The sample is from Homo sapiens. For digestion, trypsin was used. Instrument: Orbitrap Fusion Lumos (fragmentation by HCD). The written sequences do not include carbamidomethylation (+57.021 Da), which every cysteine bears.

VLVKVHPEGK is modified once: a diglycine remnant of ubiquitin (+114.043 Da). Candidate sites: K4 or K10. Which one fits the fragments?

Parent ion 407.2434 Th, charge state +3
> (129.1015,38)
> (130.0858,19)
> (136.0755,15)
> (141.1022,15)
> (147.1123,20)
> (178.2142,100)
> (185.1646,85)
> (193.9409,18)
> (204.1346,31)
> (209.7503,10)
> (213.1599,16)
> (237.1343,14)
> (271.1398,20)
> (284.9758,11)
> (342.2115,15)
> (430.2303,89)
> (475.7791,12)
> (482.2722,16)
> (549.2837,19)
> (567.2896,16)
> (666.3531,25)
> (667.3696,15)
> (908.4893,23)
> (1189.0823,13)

The ion evidence from y2 at 204.1346, y4 at 430.2303 and y6 at 666.3531 matches a modified K4 and not a modification on K10. Assigned site K4: VLVK(gg)VHPEGK.

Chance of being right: 99%
Peak assignments: 129.1015 (y1-18), 130.0858 (y1-17), 147.1123 (y1), 185.1646 (a2), 204.1346 (y2), 213.1599 (b2), 237.1343 (int VH), 342.2115 (int VK(gg)), 430.2303 (y4), 549.2837 (y5-18), 567.2896 (y5), 666.3531 (y6), 908.4893 (y7)